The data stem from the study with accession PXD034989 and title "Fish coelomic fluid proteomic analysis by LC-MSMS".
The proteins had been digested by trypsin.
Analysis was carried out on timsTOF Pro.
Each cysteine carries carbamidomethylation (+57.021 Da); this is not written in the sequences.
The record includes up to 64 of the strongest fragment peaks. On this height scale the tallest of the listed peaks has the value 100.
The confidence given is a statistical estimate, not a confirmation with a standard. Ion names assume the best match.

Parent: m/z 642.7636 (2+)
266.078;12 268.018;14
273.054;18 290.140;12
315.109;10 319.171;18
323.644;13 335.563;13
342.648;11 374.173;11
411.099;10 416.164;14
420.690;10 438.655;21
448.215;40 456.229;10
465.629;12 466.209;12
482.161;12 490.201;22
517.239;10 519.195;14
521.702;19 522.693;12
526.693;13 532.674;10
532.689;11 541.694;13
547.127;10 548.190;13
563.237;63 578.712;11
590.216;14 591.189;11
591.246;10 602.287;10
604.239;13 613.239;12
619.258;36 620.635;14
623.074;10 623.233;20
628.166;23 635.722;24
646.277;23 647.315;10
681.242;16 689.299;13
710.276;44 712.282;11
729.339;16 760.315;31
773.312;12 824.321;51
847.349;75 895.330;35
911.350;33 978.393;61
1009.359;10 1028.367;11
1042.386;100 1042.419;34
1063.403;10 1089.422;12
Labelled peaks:
448.215 → y4
563.237 → y5
710.276 → y6
824.321 → y7
911.350 → y8
1042.386 → y9
521.702 → y9^2
374.173 → b3
646.277 → y6-CH4SO
760.315 → y7-CH4SO
847.349 → y8-CH4SO
978.393 → y9-CH4SO
773.312 → b7-CH4SO
Potential peptides: {"IEMSNM[Oxidation]DGTDR": "firm"}
Chemical formula: C48H81N15O22S2
Monoisotopic mass: 1283.5122 Da
Precursor error: +0.3 ppm
Intensity explained: 43%
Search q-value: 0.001
Precursor neutral mass: 1283.513 Da
Stretches of unproven order: I1-E2, G8-R11